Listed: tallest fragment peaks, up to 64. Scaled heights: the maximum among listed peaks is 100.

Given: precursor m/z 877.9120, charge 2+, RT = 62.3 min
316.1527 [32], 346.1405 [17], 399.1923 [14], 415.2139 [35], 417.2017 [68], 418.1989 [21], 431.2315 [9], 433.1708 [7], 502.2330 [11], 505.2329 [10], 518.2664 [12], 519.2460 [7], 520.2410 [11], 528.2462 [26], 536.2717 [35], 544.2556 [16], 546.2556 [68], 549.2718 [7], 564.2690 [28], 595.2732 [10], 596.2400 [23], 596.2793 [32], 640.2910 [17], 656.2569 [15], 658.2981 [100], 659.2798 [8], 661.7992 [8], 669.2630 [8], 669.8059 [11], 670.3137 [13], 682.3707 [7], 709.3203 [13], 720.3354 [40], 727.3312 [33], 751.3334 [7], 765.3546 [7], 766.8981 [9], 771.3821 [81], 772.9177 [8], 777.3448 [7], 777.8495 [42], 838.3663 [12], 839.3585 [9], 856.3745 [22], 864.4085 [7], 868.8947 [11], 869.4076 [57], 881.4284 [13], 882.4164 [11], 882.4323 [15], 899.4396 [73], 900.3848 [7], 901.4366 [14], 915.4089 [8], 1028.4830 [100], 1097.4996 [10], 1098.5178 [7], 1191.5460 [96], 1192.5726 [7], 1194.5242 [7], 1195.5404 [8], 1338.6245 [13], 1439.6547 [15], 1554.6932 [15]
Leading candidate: SLDTFYEQINEHMK 99%
Elemental formula: C77H115N19O26S
Calculated mass: 1753.7981 Da
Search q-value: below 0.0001
Fragment matches: b3+ (316.15), b4-H2O+ (399.19), y3+ (415.21), b4+ (417.20), a5+ (536.27), y4+ (544.26), b5-H2O+ (546.26), b5+ (564.27), y9++ (596.28), y5-H2O+ (640.29), y5+ (658.30), y10++ (669.81), y10++ isotope (670.31), b6-H2O+ (709.32), y11++ (720.34), b6+ (727.33), y6+ (771.38), y12++ (777.85), b7-H2O+ (838.37), b7+ (856.37), parent-H2O++ (868.89), y7-H2O+ (881.43), y7-NH3+ (882.42), y7+ (899.44), y8+ (1028.48), y9+ (1191.55), b10-NH3+ (1194.52), y10+ (1338.62), y11+ (1439.65), y12+ (1554.69)

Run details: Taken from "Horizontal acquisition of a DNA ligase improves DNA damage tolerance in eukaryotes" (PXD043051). Source organism: Adineta vaga. Sample conditions: material: whole animal soluble protein extract. The proteins had been digested by trypsin. Instrument for these spectra: timsTOF Pro.